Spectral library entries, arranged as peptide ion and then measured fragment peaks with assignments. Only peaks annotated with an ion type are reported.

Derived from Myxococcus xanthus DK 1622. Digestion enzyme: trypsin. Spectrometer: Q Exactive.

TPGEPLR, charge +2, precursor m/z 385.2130
70.07[100.0%] <immonium P>
74.06[20.9%] <a1>
84.04[9.8%] <immonium E-H2O>
86.10[46.3%] <immonium L/I>
102.06[4.5%] <immonium E>
127.09[2.5%] <internal PG-CO>
155.08[11.1%] <internal PG>
158.09[2.0%] <y1-NH3>
171.11[15.8%] <a2>
175.12[18.3%] <y1>
199.11[8.5%] <b2>
256.13[4.7%] <b3>
284.12[8.4%] <internal PGE>
334.69[70.0%] <y6^2>
368.23[2.0%] <y3-NH3>
514.30[6.1%] <y4>
571.32[42.7%] <y5>
668.37[8.5%] <y6>
Estimated probability: 90%

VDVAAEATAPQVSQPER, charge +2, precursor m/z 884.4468
175.12[7.8%] <y1>
215.10[4.5%] <b2>
286.14[13.2%] <internal DVA>
314.17[19.7%] <b3>
357.18[13.8%] <internal DVAA>
385.21[7.5%] <b4>
401.21[15.3%] <y3>
456.24[6.0%] <b5>
585.29[5.4%] <b6>
616.30[5.1%] <y5>
739.36[4.5%] <b8-H2O>
940.48[100.0%] <y8>
1011.52[33.9%] <y9>
1112.57[29.3%] <y10>
1183.61[33.7%] <y11>
1312.64[22.8%] <y12>
1383.68[18.6%] <y13>
Estimated probability: 99%

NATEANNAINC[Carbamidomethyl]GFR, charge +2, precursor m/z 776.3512
158.09[69.4%] <a2>
169.06[8.6%] <b2-NH3>
173.09[5.2%] <internal AT>
175.12[29.6%] <y1>
186.09[76.3%] <b2>
203.10[13.0%] <internal TE-CO>
213.09[10.8%] <internal TE-H2O>
231.10[30.4%] <internal TE>
269.12[48.5%] <b3-H2O>
270.11[12.0%] <b3-NH3>
284.12[15.5%] <internal ATE-H2O>
287.13[20.6%] <b3>
300.13[9.4%] <internal ANN>
302.13[19.3%] <internal ATE>
322.19[4.3%] <y2>
371.17[4.2%] <internal ANNA>
379.21[19.1%] <y3>
398.17[25.8%] <b4-H2O>
416.18[9.5%] <b4>
469.21[5.3%] <b5-H2O>
487.22[4.6%] <b5>
539.24[29.6%] <y4>
584.23[8.1%] <b6-NH3>
653.28[100.0%] <y5>
766.37[67.1%] <y6>
837.40[60.8%] <y7>
951.45[44.4%] <y8>
1065.49[90.5%] <y9>
1136.53[86.4%] <y10>
1265.57[56.3%] <y11>
1366.63[26.7%] <y12>
Estimated probability: 99%

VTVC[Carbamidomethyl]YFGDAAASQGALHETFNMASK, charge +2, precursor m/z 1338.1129
201.12[24.1%] <b2>
234.14[22.1%] <y2>
260.11[20.1%] <internal VC[Carbamidomethyl]>
282.18[29.6%] <b3-H2O>
296.11[17.3%] <internal C[Carbamidomethyl]Y-CO>
305.18[30.8%] <y3>
324.10[30.0%] <internal C[Carbamidomethyl]Y>
361.15[8.7%] <internal TVC[Carbamidomethyl]>
432.23[9.5%] <a4>
436.22[22.6%] <y4>
460.22[27.2%] <b4>
471.17[19.6%] <internal C[Carbamidomethyl]YF>
524.21[7.9%] <internal TVC[Carbamidomethyl]Y>
550.26[27.0%] <y5>
605.28[26.7%] <b5-H2O>
697.34[19.5%] <y6>
752.34[17.4%] <b6-H2O>
798.38[39.8%] <y7>
927.42[34.3%] <y8>
942.40[21.6%] <b8>
953.44[18.8%] <y19^2>
995.43[9.0%] <b9-H2O>
1013.44[6.9%] <b9>
1064.49[66.8%] <y9>
1084.49[15.7%] <b10>
1155.51[7.0%] <b11>
1177.56[27.2%] <y10>
1188.53[18.4%] <y22^2>
1238.06[6.7%] <y23^2>
1288.59[15.0%] <y24^2>
1305.63[57.4%] <y12>
1329.11[17.8%] <prec-H2O^2>
1329.60[33.8%] <prec-NH3^2>
1416.65[7.9%] <y13-NH3>
1433.70[20.8%] <y13>
1503.68[7.4%] <y14-NH3>
1520.73[74.8%] <y14>
1574.73[6.9%] <y15-NH3>
1591.75[82.6%] <y15>
1662.78[51.3%] <y16>
1733.82[63.1%] <y17>
1748.79[7.4%] <b17>
1848.86[25.1%] <y18>
1877.84[7.6%] <b18>
1888.87[15.9%] <y19-NH3>
1905.88[100.0%] <y19>
2052.94[46.3%] <y20>
2216.01[23.2%] <y21>
Estimated probability: 99%

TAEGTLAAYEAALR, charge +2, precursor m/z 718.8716
102.06[25.8%] <immonium E>
136.08[27.1%] <immonium Y>
145.10[63.5%] <a2>
173.09[65.6%] <b2>
175.12[48.4%] <y1>
430.28[17.2%] <y4>
442.19[13.2%] <b5-H2O>
559.32[13.7%] <y5>
722.38[39.2%] <y6>
793.42[71.8%] <y7>
864.46[100.0%] <y8>
977.54[50.5%] <y9>
1078.59[13.3%] <y10>
1135.61[38.7%] <y11>
1264.66[17.2%] <y12>
Estimated probability: 99%